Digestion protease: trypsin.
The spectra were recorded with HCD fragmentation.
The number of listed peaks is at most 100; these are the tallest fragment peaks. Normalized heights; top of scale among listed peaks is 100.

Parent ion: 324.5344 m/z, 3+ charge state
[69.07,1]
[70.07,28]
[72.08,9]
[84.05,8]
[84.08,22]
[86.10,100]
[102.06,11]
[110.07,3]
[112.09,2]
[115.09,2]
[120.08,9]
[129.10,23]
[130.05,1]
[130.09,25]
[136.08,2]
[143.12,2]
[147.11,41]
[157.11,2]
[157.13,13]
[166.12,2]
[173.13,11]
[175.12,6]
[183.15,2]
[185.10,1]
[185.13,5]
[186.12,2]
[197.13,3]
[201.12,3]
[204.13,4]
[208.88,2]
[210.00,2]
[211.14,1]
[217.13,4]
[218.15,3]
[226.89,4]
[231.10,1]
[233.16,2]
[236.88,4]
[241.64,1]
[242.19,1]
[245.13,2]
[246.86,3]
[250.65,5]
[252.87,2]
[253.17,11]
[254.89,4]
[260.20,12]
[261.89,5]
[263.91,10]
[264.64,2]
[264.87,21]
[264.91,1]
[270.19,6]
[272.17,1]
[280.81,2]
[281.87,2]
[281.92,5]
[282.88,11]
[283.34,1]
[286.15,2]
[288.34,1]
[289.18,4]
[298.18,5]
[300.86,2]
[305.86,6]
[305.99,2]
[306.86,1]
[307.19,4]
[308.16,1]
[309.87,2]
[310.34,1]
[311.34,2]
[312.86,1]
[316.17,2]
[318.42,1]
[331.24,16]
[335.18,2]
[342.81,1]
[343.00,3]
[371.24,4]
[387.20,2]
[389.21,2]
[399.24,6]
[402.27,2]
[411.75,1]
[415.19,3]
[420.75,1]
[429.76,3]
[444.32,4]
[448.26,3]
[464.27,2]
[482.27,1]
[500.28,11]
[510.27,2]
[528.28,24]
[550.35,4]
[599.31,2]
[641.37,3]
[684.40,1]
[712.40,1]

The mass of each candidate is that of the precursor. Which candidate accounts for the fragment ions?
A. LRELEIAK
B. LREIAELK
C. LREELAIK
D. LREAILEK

C

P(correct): 99%
Fragment matches:
mz,ion
147.11,y1
260.20,y2
331.24,y3
166.12,y3^2
444.32,y4
429.76,y7^2
270.19,b2
399.24,b3
528.28,b4
264.64,b4^2
641.37,b5
712.40,b6
129.10,y1-H2O
130.09,y1-NH3
242.19,y2-H2O
684.40,y6-H2O
420.75,y7-H2O^2
253.17,b2-NH3
510.27,b4-H2O
371.24,a3
500.28,a4
157.13,internal-LA-CO
185.13,internal-LA
286.15,internal-RE
415.19,internal-REE
84.05,Imm-E-H2O
84.08,Imm-K-NH3
86.10,Imm-L/I
102.06,Imm-E
112.09,Imm-R-NH3